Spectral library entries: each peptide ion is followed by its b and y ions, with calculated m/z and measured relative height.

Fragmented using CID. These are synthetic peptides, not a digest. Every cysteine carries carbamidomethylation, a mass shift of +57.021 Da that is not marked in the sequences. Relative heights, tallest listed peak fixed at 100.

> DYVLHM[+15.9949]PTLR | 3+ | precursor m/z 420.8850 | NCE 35
mz[175.119]=2.3[y1+] mz[195.129]=0.1[y3++]
mz[243.655]=0.4[y4++] mz[279.098]=16.2[b2+]
mz[288.203]=0.6[y2+] mz[314.658]=0.3[b5++]
mz[317.173]=0.6[y5++] mz[378.166]=7.7[b3+]
mz[385.703]=9.6[y6++] mz[388.176]=0.8[b6++]
mz[389.251]=0.9[y3+] mz[436.702]=0.1[b7++]
mz[442.245]=47.3[y7++] mz[486.303]=1.7[y4+]
mz[487.226]=0.7[b8++] mz[491.779]=100.0[y8++]
mz[543.768]=0.6[b9++] mz[573.310]=5.6[y9++]
mz[628.309]=0.7[b5+] mz[633.339]=0.7[y5+]
mz[770.398]=0.1[y6+] mz[775.344]=0.1[b6+]

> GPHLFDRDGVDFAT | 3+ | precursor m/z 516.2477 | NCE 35
mz[155.081]=0.2[b2+] mz[191.103]=0.8[y2+]
mz[292.140]=1.9[b3+] mz[334.164]=0.3[b6++]
mz[338.171]=0.3[y3+] mz[405.224]=2.5[b4+]
mz[412.214]=1.3[b7++] mz[453.198]=3.9[y4+]
mz[469.728]=2.2[b8++] mz[498.225]=0.1[y9++]
mz[498.238]=0.1[b9++] mz[547.773]=3.5[b10++]
mz[552.266]=0.5[y5+] mz[552.293]=0.5[b5+]
mz[571.759]=0.1[y10++] mz[605.286]=19.1[b11++]
mz[609.288]=0.1[y6+] mz[628.301]=0.2[y11++]
mz[667.320]=1.8[b6+] mz[678.820]=19.0[b12++]
mz[696.831]=0.2[y12++] mz[714.339]=100.0[b13++]
mz[724.315]=0.2[y7+] mz[745.357]=0.1[y13++]
mz[823.421]=0.1[b7+] mz[938.448]=0.1[b8+]
mz[995.443]=0.1[y9+] mz[995.469]=0.1[b9+]
mz[1094.538]=0.1[b10+] mz[1209.565]=0.1[b11+]
mz[1356.633]=0.1[b12+]

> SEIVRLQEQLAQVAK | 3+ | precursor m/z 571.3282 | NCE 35
mz[217.082]=14.3[b2+] mz[218.150]=2.1[y2+]
mz[223.142]=0.1[y4++] mz[293.171]=0.2[b5++]
mz[315.203]=0.9[y6++] mz[317.218]=1.4[y3+]
mz[330.166]=6.5[b3+] mz[379.232]=1.0[y7++]
mz[413.743]=4.2[b7++] mz[429.234]=4.2[b4+]
mz[443.753]=1.0[y8++] mz[445.277]=4.4[y4+]
mz[478.264]=6.2[b8++] mz[507.783]=3.7[y9++]
mz[516.314]=16.6[y5+] mz[542.293]=10.1[b9++]
mz[585.336]=5.0[b5+] mz[598.835]=9.2[b10++]
mz[629.398]=11.9[y6+] mz[634.354]=6.1[b11++]
mz[642.375]=11.8[y11++] mz[691.909]=38.5[y12++]
mz[698.383]=6.5[b12++] mz[698.420]=6.5[b6+]
mz[748.451]=100.0[y13++] mz[757.457]=5.5[y7+]
mz[783.436]=7.3[b14++] mz[812.973]=1.4[y14++]
mz[826.478]=3.4[b7+] mz[886.499]=5.9[y8+]
mz[955.521]=1.4[b8+] mz[1014.558]=0.5[y9+]
mz[1083.579]=1.2[b9+] mz[1127.642]=0.1[y10+]
mz[1196.663]=0.1[b10+] mz[1267.700]=0.1[b11+]

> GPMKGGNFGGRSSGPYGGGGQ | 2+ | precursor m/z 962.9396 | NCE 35
mz[286.122]=3.0[b3+] mz[318.141]=1.0[y4+]
mz[375.162]=6.5[y5+] mz[414.217]=7.3[b4+]
mz[452.211]=1.4[b10++] mz[471.238]=8.0[b5+]
mz[528.260]=7.1[b6+] mz[530.261]=0.4[b11++]
mz[538.226]=2.8[y6+] mz[540.247]=1.0[y12++]
mz[617.293]=2.8[b13++] mz[635.278]=21.3[y7+]
mz[642.292]=10.0[y14++] mz[642.303]=10.0[b7+]
mz[692.300]=20.5[y8+] mz[694.330]=2.1[b15++]
mz[699.313]=3.0[y15++] mz[756.335]=4.1[y17++]
mz[775.862]=31.0[b16++] mz[779.332]=7.2[y9+]
mz[789.371]=16.2[b8+] mz[804.373]=28.9[b17++]
mz[820.382]=85.9[y18++] mz[832.884]=29.2[b18++]
mz[846.393]=9.1[b9+] mz[861.394]=26.1[b19++]
mz[866.364]=11.2[y10+] mz[885.902]=19.4[y19++]
mz[889.905]=52.7[b20++] mz[903.414]=7.4[b10+]
mz[934.429]=38.7[y20++] mz[1022.465]=8.6[y11+]
mz[1059.515]=19.9[b11+] mz[1079.486]=22.6[y12+]
mz[1136.508]=61.1[y13+] mz[1146.547]=10.8[b12+]
mz[1233.579]=18.8[b13+] mz[1283.576]=33.9[y14+]
mz[1290.601]=26.8[b14+] mz[1387.654]=3.2[b15+]
mz[1397.619]=13.1[y15+] mz[1454.641]=26.6[y16+]
mz[1511.662]=100.0[y17+] mz[1550.717]=11.9[b16+]
mz[1607.738]=1.4[b17+] mz[1639.757]=8.0[y18+]
mz[1664.760]=0.6[b18+] mz[1721.781]=0.1[b19+]
mz[1770.798]=2.7[y19+] mz[1778.803]=0.7[b20+]

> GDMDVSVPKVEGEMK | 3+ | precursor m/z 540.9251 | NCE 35
mz[173.056]=4.4[b2+] mz[204.102]=0.2[y3++]
mz[278.153]=2.9[y2+] mz[297.134]=0.4[y5++]
mz[304.096]=3.2[b3+] mz[346.668]=1.1[y6++]
mz[407.196]=0.2[y3+] mz[410.715]=1.0[y7++]
mz[419.123]=4.9[b4+] mz[459.242]=24.2[y8++]
mz[464.217]=3.0[y4+] mz[465.223]=3.6[b9++]
mz[508.776]=17.0[y9++] mz[514.758]=1.8[b10++]
mz[518.192]=18.2[b5+] mz[552.292]=53.0[y10++]
mz[579.279]=1.2[b11++] mz[593.260]=1.1[y5+]
mz[601.826]=58.5[y11++] mz[605.224]=3.6[b6+]
mz[659.340]=65.6[y12++] mz[672.311]=1.7[b13++]
mz[692.328]=2.9[y6+] mz[704.292]=3.6[b7+]
mz[724.860]=100.0[y13++] mz[737.831]=0.4[b14++]
mz[782.373]=0.6[y14++] mz[801.345]=0.8[b8+]
mz[820.423]=1.2[y7+] mz[917.476]=1.1[y8+]
mz[1157.551]=0.1[b11+]

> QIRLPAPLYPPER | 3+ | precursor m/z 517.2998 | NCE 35
mz[175.119]=1.7[y1+] mz[199.629]=0.2[b3++]
mz[201.111]=0.3[y3++] mz[242.150]=0.5[b2+]
mz[249.637]=19.6[y4++] mz[256.171]=0.1[b4++]
mz[304.698]=0.7[b5++] mz[331.169]=19.4[y5++]
mz[340.216]=2.1[b6++] mz[388.742]=14.6[b7++]
mz[398.251]=0.4[b3+] mz[401.214]=11.3[y3+]
mz[436.237]=60.4[y7++] mz[445.285]=27.1[b8++]
mz[498.267]=100.0[y4+] mz[511.335]=82.0[b4+]
mz[520.282]=0.1[y9++] mz[526.816]=27.7[b9++]
mz[575.343]=3.4[b10++] mz[576.824]=0.2[y10++]
mz[608.388]=0.3[b5+] mz[654.875]=5.2[y11++]
mz[661.330]=42.0[y5+] mz[679.425]=32.7[b6+]
mz[688.390]=0.4[b12++] mz[711.417]=0.5[y12++]
mz[774.414]=6.4[y6+] mz[776.478]=1.0[b7+]
mz[871.467]=6.0[y7+] mz[889.562]=9.5[b8+]
mz[942.504]=0.1[y8+] mz[1039.557]=0.1[y9+]
mz[1052.625]=4.9[b9+]

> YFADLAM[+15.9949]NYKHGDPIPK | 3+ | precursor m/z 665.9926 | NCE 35
mz[244.166]=11.0[y2+] mz[285.168]=1.2[y5++]
mz[311.139]=9.4[b2+] mz[357.250]=2.5[y3+]
mz[382.176]=5.3[b3+] mz[382.208]=5.3[y7++]
mz[446.256]=1.9[y8++] mz[454.302]=26.2[y4+]
mz[497.203]=5.2[b4+] mz[569.329]=5.8[y5+]
mz[584.809]=15.3[y10++] mz[610.287]=15.6[b5+]
mz[617.284]=15.4[b10++] mz[626.351]=13.2[y6+]
mz[658.327]=53.0[y11++] mz[681.324]=4.4[b6+]
mz[685.814]=5.5[b11++] mz[693.845]=18.0[y12++]
mz[714.324]=7.2[b12++] mz[750.387]=17.7[y13++]
mz[763.410]=19.6[y7+] mz[771.838]=70.2[b13++]
mz[807.901]=11.7[y14++] mz[820.364]=15.6[b14++]
mz[828.360]=8.1[b7+] mz[843.419]=100.0[y15++]
mz[876.906]=23.9[b15++] mz[891.505]=9.4[y8+]
mz[916.954]=13.2[y16++] mz[925.433]=8.2[b16++]
mz[942.403]=8.7[b8+] mz[1054.568]=1.4[y9+]
mz[1105.466]=5.6[b9+] mz[1168.611]=1.2[y10+]
mz[1233.561]=3.6[b10+]

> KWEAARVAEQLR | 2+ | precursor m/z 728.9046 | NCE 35
mz[288.203]=4.7[y2+] mz[315.182]=5.1[b2+]
mz[358.208]=0.5[y6++] mz[416.262]=55.0[y3+]
mz[421.238]=0.6[b7++] mz[436.259]=1.7[y7++]
mz[444.224]=4.7[b3+] mz[471.778]=4.1[y8++]
mz[507.296]=100.0[y9++] mz[515.261]=4.0[b4+]
mz[521.277]=3.3[b9++] mz[545.304]=9.1[y4+]
mz[571.817]=14.2[y10++] mz[585.307]=13.7[b10++]
mz[586.298]=8.1[b5+] mz[616.341]=27.5[y5+]
mz[641.849]=16.8[b11++] mz[664.857]=33.2[y11++]
mz[715.410]=37.1[y6+] mz[742.399]=14.7[b6+]
mz[841.468]=4.9[b7+] mz[871.511]=2.4[y7+]
mz[912.505]=13.6[b8+] mz[942.548]=2.2[y8+]
mz[1013.585]=15.6[y9+] mz[1041.548]=95.5[b9+]
mz[1142.628]=3.9[y10+] mz[1169.606]=17.2[b10+]
mz[1282.690]=40.2[b11+] mz[1328.707]=0.4[y11+]

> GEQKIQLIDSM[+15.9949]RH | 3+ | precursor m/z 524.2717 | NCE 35
mz[156.077]=11.9[y1+] mz[187.071]=6.7[b2+]
mz[222.116]=0.7[b4++] mz[230.110]=0.6[y3++]
mz[273.626]=22.8[y4++] mz[278.658]=0.8[b5++]
mz[312.178]=4.1[y2+] mz[315.130]=4.6[b3+]
mz[331.140]=12.2[y5++] mz[342.687]=4.8[b6++]
mz[387.682]=14.0[y6++] mz[399.229]=12.9[b7++]
mz[443.225]=5.9[b4+] mz[444.224]=11.1[y7++]
mz[455.771]=4.1[b8++] mz[459.213]=6.5[y3+]
mz[508.253]=9.0[y8++] mz[513.285]=9.4[b9++]
mz[546.245]=25.2[y4+] mz[556.309]=9.7[b5+]
mz[564.795]=23.7[y9++] mz[628.843]=15.9[y10++]
mz[630.319]=1.2[b11++] mz[661.272]=100.0[y5+]
mz[684.367]=49.5[b6+] mz[692.872]=50.8[y11++]
mz[708.369]=32.2[b12++] mz[757.393]=0.9[y12++]
mz[774.356]=18.8[y6+] mz[797.452]=49.0[b7+]
mz[887.440]=5.7[y7+] mz[910.536]=5.8[b8+]
mz[1015.499]=0.6[y8+] mz[1025.563]=7.7[b9+]
mz[1112.595]=0.2[b10+] mz[1128.583]=0.4[y9+]
mz[1259.630]=0.1[b11+]

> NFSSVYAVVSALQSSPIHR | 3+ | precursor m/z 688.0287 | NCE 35
mz[213.135]=0.2[y3++] mz[262.119]=5.9[b2+]
mz[312.178]=0.2[y2+] mz[348.693]=0.1[y6++]
mz[349.151]=1.3[b3+] mz[425.262]=0.4[y3+]
mz[436.183]=0.3[b4+] mz[469.264]=0.6[y8++]
mz[522.315]=1.9[y4+] mz[535.251]=0.7[b5+]
mz[548.299]=1.9[y10++] mz[597.833]=2.3[y11++]
mz[609.347]=0.9[y5+] mz[647.367]=3.0[y12++]
mz[682.886]=0.3[y13++] mz[696.379]=1.6[y6+]
mz[698.314]=0.3[b6+] mz[764.418]=19.8[y14++]
mz[769.352]=0.6[b7+] mz[813.952]=7.7[y15++]
mz[824.437]=0.8[y7+] mz[857.468]=26.8[y16++]
mz[868.420]=0.7[b8+] mz[900.984]=100.0[y17++]
mz[937.521]=0.7[y8+] mz[944.484]=0.2[b18++]
mz[967.488]=0.6[b9+] mz[974.518]=1.6[y18++]
mz[1008.559]=0.2[y9+] mz[1054.520]=0.3[b10+]
mz[1095.591]=0.2[y10+] mz[1125.557]=0.1[b11+]
mz[1194.659]=0.1[y11+] mz[1238.642]=0.1[b12+]
mz[1293.727]=0.1[y12+] mz[1453.732]=0.1[b14+]
mz[1540.764]=0.1[b15+] mz[1626.896]=0.1[y15+]

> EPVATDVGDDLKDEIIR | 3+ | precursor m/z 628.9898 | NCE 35
mz[227.103]=0.1[b2+] mz[288.203]=0.9[y2+]
mz[323.182]=0.3[y5++] mz[326.171]=0.2[b3+]
mz[387.229]=2.2[y6++] mz[397.208]=0.2[b4+]
mz[401.287]=1.2[y3+] mz[443.771]=6.1[y7++]
mz[498.256]=0.3[b5+] mz[501.285]=2.3[y8++]
mz[530.330]=1.4[y4+] mz[558.798]=3.3[y9++]
mz[587.309]=39.5[y10++] mz[613.283]=0.4[b6+]
mz[636.843]=11.8[y11++] mz[645.357]=3.2[y5+]
mz[678.320]=0.2[b13++] mz[694.357]=71.5[y12++]
mz[712.351]=0.2[b7+] mz[742.841]=0.3[b14++]
mz[744.881]=90.3[y13++] mz[769.373]=0.1[b8+]
mz[773.452]=1.2[y6+] mz[780.399]=100.0[y14++]
mz[799.383]=0.2[b15++] mz[829.933]=27.4[y15++]
mz[884.400]=0.2[b9+] mz[886.536]=0.9[y7+]
mz[999.427]=0.5[b10+] mz[1001.563]=0.2[y8+]
mz[1112.511]=0.1[b11+] mz[1116.589]=0.1[y9+]
mz[1173.611]=0.1[y10+] mz[1272.679]=0.1[y11+]

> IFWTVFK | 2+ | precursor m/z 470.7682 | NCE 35
mz[147.113]=0.3[y1+] mz[261.160]=28.1[b2+]
mz[294.181]=1.7[y2+] mz[340.692]=0.8[y5++]
mz[393.250]=1.5[y3+] mz[414.226]=1.0[y6++]
mz[447.239]=2.2[b3+] mz[494.297]=5.8[y4+]
mz[548.287]=0.9[b4+] mz[647.355]=0.7[b5+]
mz[680.377]=100.0[y5+] mz[794.424]=1.2[b6+]
mz[827.445]=10.9[y6+]

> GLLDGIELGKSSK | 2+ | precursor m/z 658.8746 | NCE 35
mz[234.145]=4.1[y2+] mz[284.197]=6.2[b3+]
mz[310.192]=1.0[y6++] mz[321.177]=23.2[y3+]
mz[399.224]=21.2[b4+] mz[431.256]=1.8[y8++]
mz[449.272]=9.6[y4+] mz[456.245]=10.8[b5+]
mz[459.766]=21.5[y9++] mz[506.293]=45.8[y5+]
mz[517.280]=46.3[y10++] mz[542.306]=7.3[b11++]
mz[569.329]=13.9[b6+] mz[573.822]=79.7[y11++]
mz[619.377]=49.2[y6+] mz[630.364]=21.7[y12++]
mz[698.372]=19.1[b7+] mz[748.420]=90.3[y7+]
mz[811.456]=14.4[b8+] mz[861.504]=13.4[y8+]
mz[868.477]=7.1[b9+] mz[918.525]=100.0[y9+]
mz[996.572]=13.2[b10+] mz[1033.552]=74.7[y10+]
mz[1083.604]=8.7[b11+] mz[1146.636]=15.6[y11+]
mz[1170.636]=13.0[b12+]